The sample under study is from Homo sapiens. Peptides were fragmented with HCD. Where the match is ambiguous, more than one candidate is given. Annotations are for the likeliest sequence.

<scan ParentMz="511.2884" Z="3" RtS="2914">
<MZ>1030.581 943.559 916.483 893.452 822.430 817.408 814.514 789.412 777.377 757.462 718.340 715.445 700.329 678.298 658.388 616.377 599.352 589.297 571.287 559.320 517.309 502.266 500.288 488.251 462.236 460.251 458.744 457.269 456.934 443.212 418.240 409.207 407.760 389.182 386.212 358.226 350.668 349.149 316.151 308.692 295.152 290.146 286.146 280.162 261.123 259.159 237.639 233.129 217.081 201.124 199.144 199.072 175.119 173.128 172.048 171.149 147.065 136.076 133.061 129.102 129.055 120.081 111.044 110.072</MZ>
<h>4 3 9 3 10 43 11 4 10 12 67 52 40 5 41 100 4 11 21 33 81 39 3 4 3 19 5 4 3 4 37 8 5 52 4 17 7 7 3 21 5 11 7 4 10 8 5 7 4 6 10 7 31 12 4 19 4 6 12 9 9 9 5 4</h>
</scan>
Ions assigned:
y1 175.119
y2 290.146
y3 418.240
y4 517.309
y4^2+ 259.159
y5 616.377
y5^2+ 308.692
y6 715.445
y6^2+ 358.226
y7 814.514
y7^2+ 407.760
y8 943.559
y9 1030.581
b4 389.182
b5 502.266
b6 589.297
b7 718.340
b8 817.408
b9 916.483
y5-NH3 599.352
b6-H2O 571.287
b7-H2O 700.329
a8 789.412
int(VV-CO) 171.149
int(IS-CO) 173.128
int(SE-H2O) 199.072
int(VV) 199.144
int(IS) 201.124
int(SE) 217.081
int(SEV) 316.151
imm(F) 120.081
Peptide call: SFGPISEVVVVKDR, secure
Monoisotopic mass: 1530.8406 Da
Precursor mass error: +1.8 ppm
Share of listed intensity explained: 73%
Bond coverage: 10 of 13
Protein: RNA-binding protein 3 (RBM3, P98179)
Residues: 28-41
Measured neutral mass: 1530.843 Da
Order not shown by the fragments: S1-P4